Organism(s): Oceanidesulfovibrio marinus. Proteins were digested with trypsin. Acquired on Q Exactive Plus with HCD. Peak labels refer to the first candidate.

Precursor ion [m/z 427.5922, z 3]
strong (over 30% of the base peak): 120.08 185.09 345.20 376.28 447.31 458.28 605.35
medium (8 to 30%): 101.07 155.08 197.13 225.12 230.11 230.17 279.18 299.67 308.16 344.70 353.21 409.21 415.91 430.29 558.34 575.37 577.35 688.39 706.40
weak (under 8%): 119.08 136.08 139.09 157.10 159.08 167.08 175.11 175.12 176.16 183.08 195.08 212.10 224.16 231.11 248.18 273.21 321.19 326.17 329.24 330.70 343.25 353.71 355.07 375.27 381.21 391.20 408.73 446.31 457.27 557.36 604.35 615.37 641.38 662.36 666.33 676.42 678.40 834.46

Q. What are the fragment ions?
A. 376.28 is y(1) +K[+229.1629], 447.31 is y(2) +A, 224.16 is y(2)^2+, 575.37 is y(3) +Q, 676.42 is y(4) +T, 345.20 is b(1) +[+229.1629]-D, 458.28 is b(2) +L, 605.35 is b(3) +F, 706.40 is b(4) +T, 834.46 is b(5) +Q, 557.36 is y(3)-H2O, 558.34 is y(3)-NH3, 688.39 is b(4)-H2O, 430.29 is a(2), 577.35 is a(3), 678.40 is a(4), 212.10 is internal TQ-H2O, 230.11 is internal TQ, 101.07 is Imm-Q, 120.08 is Imm-F, 230.17 is intact tag

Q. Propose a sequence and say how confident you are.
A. [+229.1629]-DLFTQAK[+229.1629] (0.99)

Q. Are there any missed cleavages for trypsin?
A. No missed sites.

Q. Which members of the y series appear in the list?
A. y1, y2, y3 and y4.